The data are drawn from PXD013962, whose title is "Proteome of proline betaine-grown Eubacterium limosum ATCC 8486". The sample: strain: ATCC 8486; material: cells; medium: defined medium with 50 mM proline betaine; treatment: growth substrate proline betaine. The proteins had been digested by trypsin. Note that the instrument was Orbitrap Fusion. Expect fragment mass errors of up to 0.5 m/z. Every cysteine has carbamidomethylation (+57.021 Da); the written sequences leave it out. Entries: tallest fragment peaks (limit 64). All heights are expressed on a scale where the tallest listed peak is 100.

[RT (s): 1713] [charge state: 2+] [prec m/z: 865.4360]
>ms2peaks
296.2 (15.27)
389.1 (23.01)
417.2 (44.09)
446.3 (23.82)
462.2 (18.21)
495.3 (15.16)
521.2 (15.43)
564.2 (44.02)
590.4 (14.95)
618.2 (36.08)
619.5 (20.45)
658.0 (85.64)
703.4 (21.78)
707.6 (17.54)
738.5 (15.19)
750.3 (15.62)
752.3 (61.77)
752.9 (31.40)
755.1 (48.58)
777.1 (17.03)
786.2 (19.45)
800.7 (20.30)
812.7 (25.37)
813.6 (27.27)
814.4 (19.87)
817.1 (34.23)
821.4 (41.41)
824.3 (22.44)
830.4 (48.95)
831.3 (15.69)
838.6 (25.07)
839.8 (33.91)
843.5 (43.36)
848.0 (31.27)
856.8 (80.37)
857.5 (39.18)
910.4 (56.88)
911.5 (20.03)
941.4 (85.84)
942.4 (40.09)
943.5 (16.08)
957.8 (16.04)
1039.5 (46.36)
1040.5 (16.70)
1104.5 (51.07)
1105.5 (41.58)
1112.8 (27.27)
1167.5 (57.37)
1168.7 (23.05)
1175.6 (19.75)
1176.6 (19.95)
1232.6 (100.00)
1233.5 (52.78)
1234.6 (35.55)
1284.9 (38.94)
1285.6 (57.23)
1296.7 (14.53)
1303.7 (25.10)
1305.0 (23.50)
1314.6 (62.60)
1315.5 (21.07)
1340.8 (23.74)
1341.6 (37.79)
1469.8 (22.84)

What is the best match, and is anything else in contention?
LLSLAGAYWHGDANNK
Match confidence: secure

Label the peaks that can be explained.
b3-H2O (296.2), y4 (446.3), y6 (618.2), y7-NH3 (738.5), y14^2+ (752.3), y7 (755.1), parent-H2O^2+ (856.8), y8 (941.4), y8 isotope (942.4), y9 (1104.5), y9 isotope (1105.5), b10 (1112.8), y10 (1175.6), y11 (1232.6), y11 isotope (1233.5), y12 (1303.7), b14 (1469.8)

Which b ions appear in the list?
b10 and b14.

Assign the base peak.
m/z 1232.6, ion y11, the last 11 residues (GAYWHGDANNK), charge 1+.

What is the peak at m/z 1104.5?
m/z 1104.5 is labelled y9, which refers to the last 9 residues (YWHGDANNK), charge 1+.

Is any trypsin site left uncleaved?
The peptide contains none.